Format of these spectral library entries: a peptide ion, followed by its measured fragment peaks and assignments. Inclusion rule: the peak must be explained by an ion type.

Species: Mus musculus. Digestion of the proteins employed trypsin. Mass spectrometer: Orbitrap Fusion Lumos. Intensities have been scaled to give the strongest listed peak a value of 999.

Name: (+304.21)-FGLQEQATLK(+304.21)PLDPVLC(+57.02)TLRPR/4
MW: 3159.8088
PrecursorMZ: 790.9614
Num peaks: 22
101.071 148 Q immonium
120.081 97 F immonium
169.134 160 PV-CO internal
175.120 94 y1
197.129 93 PV internal
272.173 115 y2
305.216 231 intact tag
509.307 256 b2
556.327 999 y9++
594.397 85 a3
622.392 359 b3
750.451 283 b4
758.478 90 K(+304.21)PLD internal
785.416 92 y6-NH3
802.438 86 y6
863.020 102 b10++
879.493 193 b5
898.500 117 y7-NH3
1007.552 88 b6
1078.598 80 b7
1094.620 239 y9-NH3
1111.646 475 y9
Probability: 0.99

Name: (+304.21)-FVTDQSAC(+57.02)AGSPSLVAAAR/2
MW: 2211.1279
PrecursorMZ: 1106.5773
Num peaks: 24
175.120 490 y1
229.131 106 y2-NH3
305.216 301 intact tag
317.195 101 y3
388.232 161 y4
424.290 432 a1
452.284 999 b1
523.366 156 a2
551.351 408 b2
652.406 149 b3
767.426 466 b4
784.467 328 y8
895.485 86 b5
928.511 138 y10
982.523 116 b6
999.566 218 y11
1053.554 157 b7
1159.583 118 y12
1213.592 148 b8
1230.625 139 y13
1317.671 195 y14
1318.677 302 y14 isotope
1428.699 231 b11
1445.737 338 y15
Probability: 0.99

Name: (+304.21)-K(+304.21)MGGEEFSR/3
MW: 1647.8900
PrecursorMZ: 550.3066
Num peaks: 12
102.055 215 E immonium
112.088 244 R-NH3 immonium
120.081 477 F immonium
158.093 220 y1-NH3
175.120 999 y1
305.217 224 intact tag
409.220 432 y3
538.262 375 y4
556.326 314 b5++
620.846 386 b6++
781.360 421 y7
912.391 570 y8
Probability: 0.99

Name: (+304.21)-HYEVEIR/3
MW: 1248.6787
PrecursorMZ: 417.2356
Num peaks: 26
102.055 54 E immonium
110.072 405 H immonium
112.087 25 R-NH3 immonium
136.076 999 Y immonium
158.093 84 y1-NH3
175.120 222 y1
201.124 46 EV-CO internal
221.641 160 b1++
229.119 62 EV internal
265.120 60 YE-CO internal
271.177 72 y2-NH3
288.204 298 y2
293.114 75 YE internal
303.172 42 b2++
305.216 160 intact tag
358.161 28 EVE internal
367.695 101 b3++
399.237 21 y3-H2O
400.222 26 y3-NH3
414.280 215 a1
442.275 488 b1
516.316 206 y4
627.349 88 y5-H2O
645.359 246 y5
734.380 21 b3
808.423 188 y6
Probability: 0.99

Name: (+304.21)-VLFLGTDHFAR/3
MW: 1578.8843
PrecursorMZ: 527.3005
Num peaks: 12
110.072 272 H immonium
120.081 999 F immonium
175.120 81 y1
246.157 52 y2
305.216 329 intact tag
376.292 45 a1
393.231 41 y3
404.284 169 b1
517.368 152 b2
530.287 101 y4
664.442 64 b3
803.382 67 y7
Probability: 0.90

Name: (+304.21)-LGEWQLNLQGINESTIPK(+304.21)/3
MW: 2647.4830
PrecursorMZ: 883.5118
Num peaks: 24
101.072 49 Q immonium
159.092 110 W immonium
200.140 33 LN-CO internal
226.083 38 NE-H2O internal
228.136 57 LN internal
242.151 36 QL internal
244.095 90 NE internal
299.175 37 LQG internal
305.216 55 intact tag
315.146 45 WQ internal
418.299 115 b1
451.323 142 y1
475.323 40 b2
548.375 999 y2
576.368 30 a3
604.366 289 b3
661.461 52 y3
790.444 169 b4
890.506 36 a5
918.505 290 b5
1031.593 137 b6
1145.633 110 b7
1258.715 39 b8
1259.724 39 b8 isotope
Probability: 0.90